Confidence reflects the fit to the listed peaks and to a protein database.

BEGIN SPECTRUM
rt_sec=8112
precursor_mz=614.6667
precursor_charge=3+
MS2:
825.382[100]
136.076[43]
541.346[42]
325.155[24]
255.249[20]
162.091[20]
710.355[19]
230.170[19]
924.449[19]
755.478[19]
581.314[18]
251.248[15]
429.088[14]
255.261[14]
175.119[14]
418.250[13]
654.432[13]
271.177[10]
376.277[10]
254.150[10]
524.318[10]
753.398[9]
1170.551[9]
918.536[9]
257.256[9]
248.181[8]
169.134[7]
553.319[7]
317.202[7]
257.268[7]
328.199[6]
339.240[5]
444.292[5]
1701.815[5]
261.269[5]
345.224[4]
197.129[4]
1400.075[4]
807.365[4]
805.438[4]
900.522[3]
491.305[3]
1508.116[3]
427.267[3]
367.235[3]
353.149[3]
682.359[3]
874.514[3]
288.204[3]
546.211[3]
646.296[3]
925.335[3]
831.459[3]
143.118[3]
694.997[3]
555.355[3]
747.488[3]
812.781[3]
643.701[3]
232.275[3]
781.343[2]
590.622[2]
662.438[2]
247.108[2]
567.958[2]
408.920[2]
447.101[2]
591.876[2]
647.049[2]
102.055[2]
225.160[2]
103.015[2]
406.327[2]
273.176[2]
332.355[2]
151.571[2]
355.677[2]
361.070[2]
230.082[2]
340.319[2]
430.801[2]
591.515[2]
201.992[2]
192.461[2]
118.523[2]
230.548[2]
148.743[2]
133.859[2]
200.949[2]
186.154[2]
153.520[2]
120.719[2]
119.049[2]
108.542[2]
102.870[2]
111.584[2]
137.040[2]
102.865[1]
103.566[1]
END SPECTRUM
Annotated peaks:
102.06	Imm-E
136.08	Imm-Y
169.13	internal PV-CO
175.12	y1
197.13	internal PV
230.17	intact tag
254.15	internal PVG
271.18	y5++
288.20	y2
317.20	b1
328.20	y3-NH3
345.22	y3
367.24	internal LPVG
418.25	b2
427.27	y4-NH3
444.29	y4
524.32	y5-NH3
541.35	y5
553.32	a3
581.31	b3
654.43	y6
682.36	a4
710.36	b4
755.48	y7
807.37	b5-H2O
825.38	b5
900.52	y8-H2O
918.54	y8
924.45	b6
1170.55	b8-H2O
ID: (+229.16)-STYEDVYTLPVGIR - confident
Modified residues: a TMT 6/10/11-plex tag on the N-terminus | Elemental formula: C81[13C]4H133N18[15N]O26 | Calculated monoisotopic mass: 1840.9774 Da | Error: +0.5 ppm | Bond coverage: 13 of 13 | From protein: Beta-glucuronidase (A0A3Q2D076) | Taxon: Cyprinodon variegatus | Precursor neutral mass: 1840.978 Da | Stretches of unproven order: none

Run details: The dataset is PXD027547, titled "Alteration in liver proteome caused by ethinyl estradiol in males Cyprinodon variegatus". The biological source of the sample is Cyprinodon variegatus. Sample details: run type: fraction series; material: liver; sex: male; TMT mix: 5 ethinyl estradiol 100 ng/L pools and 5 solvent control (DMSO) pools; time: 7 days exposure. The proteins underwent trypsin digestion. The spectra were recorded on LTQ Orbitrap Elite.